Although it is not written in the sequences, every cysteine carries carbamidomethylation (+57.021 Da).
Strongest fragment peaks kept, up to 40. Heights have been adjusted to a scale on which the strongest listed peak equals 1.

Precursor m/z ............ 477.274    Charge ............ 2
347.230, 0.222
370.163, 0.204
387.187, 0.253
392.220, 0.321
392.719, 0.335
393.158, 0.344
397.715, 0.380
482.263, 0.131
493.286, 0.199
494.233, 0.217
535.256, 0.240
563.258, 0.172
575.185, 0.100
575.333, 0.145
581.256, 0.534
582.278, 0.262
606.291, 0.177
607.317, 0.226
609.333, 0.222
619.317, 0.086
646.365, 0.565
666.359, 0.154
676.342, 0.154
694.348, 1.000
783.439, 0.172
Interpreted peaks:
* 347.230 = y3+
* 387.187 = int AIDS
* 392.220 = y7++
* 575.333 = y5+
* 607.317 = b6+
* 646.365 = y6+
* 676.342 = b7-H2O+
* 694.348 = b7+
* 783.439 = y7+
Best match: LGHAIDSIK - 0.99
Modifications: none; Formula: C42H72N12O13; Monoisotopic mass: 952.5342 Da; Backbone bonds with an ion: 5 of 8; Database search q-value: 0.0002; Protein: non-specific serine/threonine protein kinase (BKM63_19450, A0A1J7BN52); Taxon: Flavobacterium johnsoniae; Neutral mass: 952.533 Da

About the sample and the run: Sample: Flavobacterium johnsoniae. Experimental condition: medium: CYE medium. Protease: trypsin. Measured on timsTOF Pro.